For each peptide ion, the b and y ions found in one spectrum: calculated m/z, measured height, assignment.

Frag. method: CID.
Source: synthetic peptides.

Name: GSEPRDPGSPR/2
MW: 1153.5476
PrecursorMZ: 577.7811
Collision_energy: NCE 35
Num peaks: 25
175.12 1 y1
257.14 1 y5++
264.13 1 b5++
272.17 1 y2
274.10 1 b3
359.20 1 y3
370.17 1 b7++
371.16 1 b4
392.71 1 y7++
398.68 1 b8++
416.23 1 y4
441.23 20 y8++
490.73 1 b10++
505.75 1 y9++
513.28 100 y5
527.26 1 b5
549.27 1 y10++
628.30 1 y6
642.28 95 b6
739.34 1 b7
784.41 1 y7
796.36 1 b8
881.46 1 y8
883.39 1 b9
980.44 1 b10

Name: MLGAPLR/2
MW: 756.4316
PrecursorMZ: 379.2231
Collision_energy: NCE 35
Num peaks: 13
175.12 1 y1
245.13 43 b2
257.16 1 y5++
288.20 1 y2
302.15 3 b3
313.70 1 y6++
373.19 3 b4
385.26 12 y3
456.29 2 y4
470.24 1 b5
513.31 100 y5
583.33 1 b6
626.40 10 y6

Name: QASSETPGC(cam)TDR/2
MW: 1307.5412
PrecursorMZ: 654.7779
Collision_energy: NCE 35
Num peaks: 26
200.10 2 b2
287.14 2 b3
290.15 1 y2
353.15 1 y6++
374.17 1 b4
391.19 5 y3
403.68 1 y7++
468.20 7 y8++
503.21 6 b5
511.71 1 y9++
551.22 6 y4
555.23 2 y10++
590.75 2 y11++
604.26 10 b6
608.25 5 y5
701.31 1 b7
705.30 100 y6
758.33 1 b8
806.35 35 y7
918.36 2 b9
935.39 7 y8
1019.41 1 b10
1022.42 7 y9
1109.45 12 y10
1134.44 1 b11
1180.49 1 y11

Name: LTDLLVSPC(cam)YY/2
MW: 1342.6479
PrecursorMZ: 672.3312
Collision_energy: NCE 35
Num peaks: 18
215.14 1 b2
330.17 1 b3
345.14 1 y2
443.25 1 b4
505.18 2 y3
556.33 3 b5
602.23 8 y4
655.40 93 b6
689.26 100 y5
742.43 5 b7
788.33 3 y6
839.49 1 b8
901.41 1 y7
999.52 1 b9
1014.50 1 y8
1129.52 1 y9
1162.58 2 b10
1230.57 1 y10

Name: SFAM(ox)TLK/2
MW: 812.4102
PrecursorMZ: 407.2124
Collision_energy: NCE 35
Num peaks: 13
147.11 2 y1
235.11 29 b2
260.20 2 y2
290.16 1 y5++
306.14 3 b3
361.24 2 y3
363.70 5 y6++
453.18 1 b4
508.28 6 y4
554.23 1 b5
579.32 100 y5
667.31 2 b6
726.39 1 y6

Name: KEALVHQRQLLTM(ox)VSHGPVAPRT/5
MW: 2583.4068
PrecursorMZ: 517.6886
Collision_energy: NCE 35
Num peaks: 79
165.09 1 b3++
187.11 1 y3++
221.64 1 b4++
222.63 1 y4++
258.14 2 b2
269.49 1 b7+++
271.17 1 b5++
272.17 2 y5++
276.17 1 y2
320.69 23 y6++
321.52 10 b8+++
329.18 1 b3
339.70 6 b6++
349.20 17 y7++
364.21 4 b9+++
373.22 29 y3
389.87 5 y11+++
401.90 19 b10+++
417.73 13 y8++
423.55 17 y12+++
439.60 32 b11+++
442.27 5 b4
444.26 38 y4
461.25 22 y13+++
461.25 22 y9++
473.28 31 b12+++
481.78 7 b8++
510.78 100 y10++
522.29 2 b13+++
541.33 8 b5
541.63 8 y15+++
543.32 19 y5
545.81 4 b9++
555.32 3 b14+++
584.30 40 y11++
584.33 40 b15+++
593.66 40 y16+++
602.35 35 b10++
630.01 27 b16+++
634.82 68 y12++
636.35 37 y17+++
640.38 32 y6
649.02 30 b17+++
658.89 21 b11++
678.39 4 b6
681.37 1 b18+++
682.03 23 y18+++
691.37 13 y13++
697.40 21 y7
709.42 6 b12++
715.06 14 y19+++
738.07 2 b20+++
747.91 2 y14++
752.75 4 y20+++
770.42 5 b21+++
776.43 1 y21+++
782.94 2 b13++
806.45 1 b7
811.94 3 y15++
819.44 1 y22+++
822.46 1 b22+++
832.47 6 b14++
834.46 4 y8
875.99 5 b15++
921.49 1 y9
944.51 1 b16++
962.55 1 b8
1020.56 1 y10
1021.55 1 b18++
1022.55 1 y18++
1071.09 1 b19++
1106.60 1 b20++
1128.62 1 y20++
1164.14 1 y21++
1167.59 1 y11
1203.70 1 b10
1268.64 1 y12
1316.78 1 b11
1381.73 1 y13

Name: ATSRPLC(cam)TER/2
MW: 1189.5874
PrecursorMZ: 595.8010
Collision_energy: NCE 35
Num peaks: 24
173.09 2 b2
175.12 11 y1
257.14 1 b5++
260.12 1 b3
304.16 4 y2
339.67 2 y5++
388.19 16 y6++
393.70 1 b7++
405.21 6 y3
416.23 31 b4
444.22 1 b8++
466.24 3 y7++
508.75 6 b9++
509.76 12 y8++
513.28 2 b5
560.28 9 y9++
626.36 12 b6
678.32 4 y5
775.38 100 y6
786.39 10 b7
887.44 12 b8
931.48 1 y7
1016.48 57 b9
1018.51 10 y8

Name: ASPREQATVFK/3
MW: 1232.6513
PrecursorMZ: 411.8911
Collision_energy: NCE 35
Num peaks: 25
147.11 2 y1
159.08 100 b2
206.62 1 b4++
247.65 2 y4++
256.13 2 b3
271.14 1 b5++
294.18 3 y2
335.17 8 b6++
370.69 10 b7++
393.25 28 y3
412.23 1 b4
421.21 2 b8++
470.75 3 b9++
489.77 7 y8++
494.30 11 y4
541.27 3 b5
544.28 4 b10++
565.33 7 y5
581.81 21 y10++
669.33 2 b6
693.39 1 y6
740.37 1 b7
822.44 1 y7
841.42 1 b8
940.48 1 b9